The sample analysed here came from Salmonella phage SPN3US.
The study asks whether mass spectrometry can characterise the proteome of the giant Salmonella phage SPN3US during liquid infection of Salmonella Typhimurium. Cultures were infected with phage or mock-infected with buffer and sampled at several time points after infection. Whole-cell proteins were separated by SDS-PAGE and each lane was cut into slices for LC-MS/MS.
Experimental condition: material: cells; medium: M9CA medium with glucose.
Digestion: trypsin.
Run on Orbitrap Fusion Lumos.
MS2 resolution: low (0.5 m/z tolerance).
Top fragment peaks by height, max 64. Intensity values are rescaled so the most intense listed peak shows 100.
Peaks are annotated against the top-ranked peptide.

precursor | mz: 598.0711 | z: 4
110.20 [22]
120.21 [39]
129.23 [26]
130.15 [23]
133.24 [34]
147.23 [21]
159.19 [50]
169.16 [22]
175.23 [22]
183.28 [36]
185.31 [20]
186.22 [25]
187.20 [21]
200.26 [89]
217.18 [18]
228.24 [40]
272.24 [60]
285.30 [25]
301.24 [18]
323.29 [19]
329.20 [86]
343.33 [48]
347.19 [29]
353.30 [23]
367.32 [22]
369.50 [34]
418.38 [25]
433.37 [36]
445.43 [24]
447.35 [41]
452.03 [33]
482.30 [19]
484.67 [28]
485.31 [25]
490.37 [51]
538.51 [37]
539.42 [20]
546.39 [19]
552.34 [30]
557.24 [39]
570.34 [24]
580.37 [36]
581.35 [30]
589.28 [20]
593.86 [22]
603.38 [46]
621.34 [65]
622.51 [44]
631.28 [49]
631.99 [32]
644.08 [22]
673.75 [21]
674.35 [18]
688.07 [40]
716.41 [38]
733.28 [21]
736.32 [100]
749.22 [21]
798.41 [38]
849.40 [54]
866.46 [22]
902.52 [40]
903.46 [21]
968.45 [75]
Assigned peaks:
ion	m/z
y1 +K	147.23
y4 +GIT	418.38
y5 +K[+57.0215]	603.38
y6 +I	716.41
y7 +W	902.52
y11^2+	644.08
y13^2+ +PI	749.22
b2 +NA	186.22
b3 +H	323.29
b6 +IC[+57.0215]H	733.28
b6^2+	367.32
b7^2+ +C[+57.0215]	447.35
b9^2+ +PI	552.34
b11^2+ +TG	631.28
b12^2+ +L	688.07
immonium H	110.20
immonium W	159.19
y7 iso1	903.46
Proposed sequence: NAHIC[+57.0215]HC[+57.0215]PITGLIWIK[+57.0215]GITK
Reliability: 75%
Could also be: other, probability 25%